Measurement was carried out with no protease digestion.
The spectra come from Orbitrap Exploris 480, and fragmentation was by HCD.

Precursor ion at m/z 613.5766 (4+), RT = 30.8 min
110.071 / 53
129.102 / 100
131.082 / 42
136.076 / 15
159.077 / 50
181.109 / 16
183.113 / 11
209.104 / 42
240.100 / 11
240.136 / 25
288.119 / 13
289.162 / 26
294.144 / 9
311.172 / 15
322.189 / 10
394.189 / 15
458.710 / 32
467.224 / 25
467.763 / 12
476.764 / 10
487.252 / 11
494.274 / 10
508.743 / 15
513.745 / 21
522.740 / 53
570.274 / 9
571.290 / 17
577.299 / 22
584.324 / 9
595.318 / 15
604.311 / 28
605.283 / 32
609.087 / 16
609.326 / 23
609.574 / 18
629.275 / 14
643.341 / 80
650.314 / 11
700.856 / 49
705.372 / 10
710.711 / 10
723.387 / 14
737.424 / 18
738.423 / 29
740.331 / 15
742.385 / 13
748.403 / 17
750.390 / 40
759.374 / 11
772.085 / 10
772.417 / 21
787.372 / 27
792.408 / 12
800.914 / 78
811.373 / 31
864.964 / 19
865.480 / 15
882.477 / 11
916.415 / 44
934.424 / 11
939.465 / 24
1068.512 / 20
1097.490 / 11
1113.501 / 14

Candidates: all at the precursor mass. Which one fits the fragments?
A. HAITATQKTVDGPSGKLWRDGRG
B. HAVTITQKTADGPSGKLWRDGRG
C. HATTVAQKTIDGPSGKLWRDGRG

A
Matched b and y ions stand at 15 for A, 7 for B and 7 for C.

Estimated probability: 99%
Matched peaks: [(289.162, "y3"), (643.341, "y12++"), (700.856, "y13++"), (750.390, "y14++"), (800.914, "y15++"), (864.964, "y16++"), (710.711, "y20+++"), (748.403, "y21+++"), (772.085, "y22+++"), (209.104, "b2"), (322.189, "b3"), (494.274, "b5"), (595.318, "b6"), (723.387, "b7"), (476.764, "b9++"), (792.408, "y15-NH3++"), (705.372, "b7-H2O"), (467.763, "b9-H2O++"), (181.109, "a2"), (609.326, "prec-NH3++++"), (110.071, "H immonium"), (609.574, "prec-NH3++++ 13C"), (772.417, "y22+++ 13C")]